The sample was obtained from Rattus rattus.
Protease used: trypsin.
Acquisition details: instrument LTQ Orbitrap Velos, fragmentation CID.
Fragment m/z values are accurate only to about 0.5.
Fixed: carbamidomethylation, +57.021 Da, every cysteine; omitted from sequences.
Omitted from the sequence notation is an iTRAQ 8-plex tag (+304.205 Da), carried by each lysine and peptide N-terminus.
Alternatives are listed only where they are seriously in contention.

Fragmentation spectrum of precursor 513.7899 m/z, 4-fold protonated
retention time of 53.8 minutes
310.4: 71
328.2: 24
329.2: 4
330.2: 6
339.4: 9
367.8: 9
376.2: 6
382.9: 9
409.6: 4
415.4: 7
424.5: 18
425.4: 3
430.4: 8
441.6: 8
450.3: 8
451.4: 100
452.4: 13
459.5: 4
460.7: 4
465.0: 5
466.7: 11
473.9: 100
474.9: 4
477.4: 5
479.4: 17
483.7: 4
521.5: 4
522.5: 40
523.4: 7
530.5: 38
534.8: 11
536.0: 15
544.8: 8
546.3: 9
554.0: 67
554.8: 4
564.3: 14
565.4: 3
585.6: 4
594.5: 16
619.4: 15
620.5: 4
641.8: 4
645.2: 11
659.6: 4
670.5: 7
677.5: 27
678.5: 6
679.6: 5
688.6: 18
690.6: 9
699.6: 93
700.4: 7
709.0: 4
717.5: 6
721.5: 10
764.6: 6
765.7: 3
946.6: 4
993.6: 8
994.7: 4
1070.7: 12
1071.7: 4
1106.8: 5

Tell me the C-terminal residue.
Lysine (K).

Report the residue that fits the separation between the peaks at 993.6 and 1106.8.
gap=113.2; residue=leucine or isoleucine (L/I); residue mass=113.1

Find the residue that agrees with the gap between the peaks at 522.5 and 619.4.
Observed 96.9, residue mass 97.1, matched to proline (P).

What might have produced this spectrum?
ATSISTQLPDDPAK - 0.99

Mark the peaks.
- y3^2+, 310.4
- b4^2+, 339.4
- y4^2+, 367.8
- b5^2+, 382.9
- y1, 451.4
- y1 M+1, 452.4
- y6^2+, 473.9
- b2, 477.4
- y2, 522.5
- y2 M+1, 523.4
- y7^2+, 530.5
- b3-H2O, 546.3
- b8^2+, 554.0
- b3, 564.3
- b3 M+1, 565.4
- y8^2+, 594.5
- y3, 619.4
- y3 M+1, 620.5
- y9^2+, 645.2
- b4, 677.5
- b4 M+1, 678.5
- y10^2+, 688.6
- b5, 764.6
- b5 M+1, 765.7
- y6, 946.6
- b7, 993.6
- b7 M+1, 994.7
- b8, 1106.8

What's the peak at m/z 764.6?
The ion b5 accounts for m/z 764.6: the first 5 residues (ATSIS), charge 1+.

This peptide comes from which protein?
Dynactin subunit 4 (Dctn4, Q9QUR2, Rattus norvegicus), residues 87 to 100.